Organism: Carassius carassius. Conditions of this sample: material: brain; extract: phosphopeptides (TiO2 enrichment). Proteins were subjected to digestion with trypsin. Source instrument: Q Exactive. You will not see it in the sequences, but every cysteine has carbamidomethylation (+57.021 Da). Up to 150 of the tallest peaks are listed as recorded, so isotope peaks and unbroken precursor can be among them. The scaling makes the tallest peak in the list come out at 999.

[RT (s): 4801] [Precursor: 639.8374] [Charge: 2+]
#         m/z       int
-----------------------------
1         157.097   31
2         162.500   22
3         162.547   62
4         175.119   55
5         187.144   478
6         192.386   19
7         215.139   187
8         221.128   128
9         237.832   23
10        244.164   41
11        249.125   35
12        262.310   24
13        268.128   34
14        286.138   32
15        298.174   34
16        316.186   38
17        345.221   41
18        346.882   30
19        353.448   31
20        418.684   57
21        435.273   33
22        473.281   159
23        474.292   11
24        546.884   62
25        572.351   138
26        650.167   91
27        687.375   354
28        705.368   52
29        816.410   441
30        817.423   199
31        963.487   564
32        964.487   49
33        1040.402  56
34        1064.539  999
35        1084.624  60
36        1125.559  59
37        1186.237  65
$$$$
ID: TLTFEDVQAVR [high]
Formula: C56H91N15O19
Precursor error: -1.0 ppm
Matched intensity: 77%
Backbone bonds with an ion: 8 of 10
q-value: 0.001
Order taken from the database: T1-L2, A9-V10
Matched peaks: 175.119 -> y1, 345.221 -> y3, 473.281 -> y4, 572.351 -> y5, 687.375 -> y6, 816.410 -> y7, 963.487 -> y8, 1064.539 -> y9, 215.139 -> b2, 316.186 -> b3, 298.174 -> b3-H2O, 187.144 -> a2, 221.128 -> internal-TF-CO, 249.125 -> internal-TF, 964.487 -> y8 isotope